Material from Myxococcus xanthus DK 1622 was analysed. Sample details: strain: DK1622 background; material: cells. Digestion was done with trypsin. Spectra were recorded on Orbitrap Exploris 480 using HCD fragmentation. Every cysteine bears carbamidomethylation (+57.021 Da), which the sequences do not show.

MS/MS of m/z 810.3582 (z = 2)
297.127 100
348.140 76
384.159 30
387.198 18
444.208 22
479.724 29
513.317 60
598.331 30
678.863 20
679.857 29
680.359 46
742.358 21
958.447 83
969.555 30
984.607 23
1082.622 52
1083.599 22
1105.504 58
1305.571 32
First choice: LQSTEAQEAFMSFM
Confidence: high
Chemical formula: C70H106N16O24S2
Theoretical neutral mass: 1618.7007 Da
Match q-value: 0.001
Protein: Enoyl-CoA hydratase/isomerase family protein (MXAN_7157, Q1CWF3)
Residues: 232-245
Termini: one end was not made by the enzyme
Order not fixed by the main ion series: L1-A9, F13-M14
Ions assigned: [(297.127, "y2"), (384.159, "y3"), (958.447, "b9"), (1105.504, "b10"), (1305.571, "b12-H2O")]